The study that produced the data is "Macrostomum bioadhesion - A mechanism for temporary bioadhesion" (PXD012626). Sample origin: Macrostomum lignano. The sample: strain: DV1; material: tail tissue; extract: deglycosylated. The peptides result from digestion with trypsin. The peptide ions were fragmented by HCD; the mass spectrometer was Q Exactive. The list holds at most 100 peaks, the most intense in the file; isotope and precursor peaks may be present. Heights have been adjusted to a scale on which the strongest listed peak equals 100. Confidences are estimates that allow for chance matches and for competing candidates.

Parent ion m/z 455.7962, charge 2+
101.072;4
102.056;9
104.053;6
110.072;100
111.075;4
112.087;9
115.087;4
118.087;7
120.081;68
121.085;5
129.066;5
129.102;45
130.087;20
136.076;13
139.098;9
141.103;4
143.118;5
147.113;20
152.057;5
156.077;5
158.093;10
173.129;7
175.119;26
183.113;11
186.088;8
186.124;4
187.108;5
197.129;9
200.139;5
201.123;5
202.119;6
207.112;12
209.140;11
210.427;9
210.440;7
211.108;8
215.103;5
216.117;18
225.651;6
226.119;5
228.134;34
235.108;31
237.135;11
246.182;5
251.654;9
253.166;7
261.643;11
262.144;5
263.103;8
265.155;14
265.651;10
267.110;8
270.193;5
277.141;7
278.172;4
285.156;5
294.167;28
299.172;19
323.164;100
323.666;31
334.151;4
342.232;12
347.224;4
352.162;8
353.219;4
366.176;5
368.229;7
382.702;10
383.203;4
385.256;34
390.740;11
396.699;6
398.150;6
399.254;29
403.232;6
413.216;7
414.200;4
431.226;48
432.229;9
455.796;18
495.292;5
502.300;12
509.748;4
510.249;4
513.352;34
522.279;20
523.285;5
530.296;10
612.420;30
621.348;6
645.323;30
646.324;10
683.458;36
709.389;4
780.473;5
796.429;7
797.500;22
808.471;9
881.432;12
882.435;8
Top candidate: INAVKPLR, 99%
Modifications: none
Chemical formula: C41H75N13O10
Precursor error: +2.0 ppm
Bonds covered: 6 of 7
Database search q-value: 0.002
Source protein: 60S ribosomal protein L32 (BOX15_Mlig014774g1, A0A267ETT5)
Protein positions: 6-13
Precursor neutral mass: 909.578 Da
Assignments: immonium R-NH3 (112.087), y1-NH3 (158.093), y1 (175.119), a2 (200.139), b2-NH3 (211.108), b2 (228.134), y2-H2O (270.193), int(NAV) (285.156), b3 (299.172), y6^2+ (342.232), y3-NH3 (368.229), y3 (385.256), y7-NH3^2+ (390.740), y7^2+ (399.254), p^2+ (455.796), y4 (513.352), y5 (612.420), y6 (683.458), y7-NH3 (780.473), y7 (797.500)